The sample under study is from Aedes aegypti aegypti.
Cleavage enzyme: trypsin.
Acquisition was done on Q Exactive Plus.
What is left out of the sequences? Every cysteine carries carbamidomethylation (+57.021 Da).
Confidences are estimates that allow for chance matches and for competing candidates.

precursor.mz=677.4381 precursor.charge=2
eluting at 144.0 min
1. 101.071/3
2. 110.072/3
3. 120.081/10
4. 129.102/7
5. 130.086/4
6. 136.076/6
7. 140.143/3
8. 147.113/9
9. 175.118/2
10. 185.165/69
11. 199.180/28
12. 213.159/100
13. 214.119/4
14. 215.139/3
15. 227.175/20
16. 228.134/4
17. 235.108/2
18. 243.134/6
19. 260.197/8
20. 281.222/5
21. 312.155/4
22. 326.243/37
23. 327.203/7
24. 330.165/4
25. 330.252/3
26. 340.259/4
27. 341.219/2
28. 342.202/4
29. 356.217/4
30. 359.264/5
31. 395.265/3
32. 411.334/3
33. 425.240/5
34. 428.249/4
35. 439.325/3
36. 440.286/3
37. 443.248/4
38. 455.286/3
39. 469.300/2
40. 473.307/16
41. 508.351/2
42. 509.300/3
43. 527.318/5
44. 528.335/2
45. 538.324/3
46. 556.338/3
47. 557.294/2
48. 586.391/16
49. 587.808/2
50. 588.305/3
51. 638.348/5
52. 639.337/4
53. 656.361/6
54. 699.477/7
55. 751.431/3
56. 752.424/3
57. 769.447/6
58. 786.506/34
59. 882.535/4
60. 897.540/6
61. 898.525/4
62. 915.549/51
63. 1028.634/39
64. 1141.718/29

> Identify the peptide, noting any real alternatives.
VLLLESILNVIK
Match probability: 99%

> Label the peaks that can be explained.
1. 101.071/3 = ?
2. 110.072/3 = ?
3. 120.081/10 = ?
4. 129.102/7 = y1-H2O+
5. 130.086/4 = y1-NH3+
6. 136.076/6 = ?
7. 140.143/3 = ?
8. 147.113/9 = y1+
9. 175.118/2 = ?
10. 185.165/69 = a2+
11. 199.180/28 = int LL-CO
12. 213.159/100 = b2+
13. 214.119/4 = int NV
14. 215.139/3 = int LE-CO
15. 227.175/20 = int LL
16. 228.134/4 = int LN
17. 235.108/2 = ?
18. 243.134/6 = int LE
19. 260.197/8 = y2+
20. 281.222/5 = ?
21. 312.155/4 = int LES-H2O
22. 326.243/37 = b3+
23. 327.203/7 = int LNV
24. 330.165/4 = int LES
25. 330.252/3 = ?
26. 340.259/4 = int LLL
27. 341.219/2 = int ILN
28. 342.202/4 = ?
29. 356.217/4 = int LLE
30. 359.264/5 = y3+
31. 395.265/3 = ?
32. 411.334/3 = a4+
33. 425.240/5 = ?
34. 428.249/4 = int SILN
35. 439.325/3 = b4+
36. 440.286/3 = int ILNV
37. 443.248/4 = int LLES
38. 455.286/3 = ?
39. 469.300/2 = int LLLE
40. 473.307/16 = y4+
41. 508.351/2 = ?
42. 509.300/3 = ?
43. 527.318/5 = ?
44. 528.335/2 = ?
45. 538.324/3 = ?
46. 556.338/3 = ?
47. 557.294/2 = ?
48. 586.391/16 = y5+
49. 587.808/2 = ?
50. 588.305/3 = ?
51. 638.348/5 = ?
52. 639.337/4 = ?
53. 656.361/6 = ?
54. 699.477/7 = y6+
55. 751.431/3 = ?
56. 752.424/3 = ?
57. 769.447/6 = ?
58. 786.506/34 = y7+
59. 882.535/4 = ?
60. 897.540/6 = y8-H2O+
61. 898.525/4 = y8-NH3+
62. 915.549/51 = y8+
63. 1028.634/39 = y9+
64. 1141.718/29 = y10+

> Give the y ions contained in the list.
y1, y2, y3, y4, y5, y6, y7, y8, y9 and y10.

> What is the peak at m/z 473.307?
m/z 473.307 is due to y4+, that is, the last 4 residues (NVIK), charge 1+.

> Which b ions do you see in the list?
b2, b3 and b4.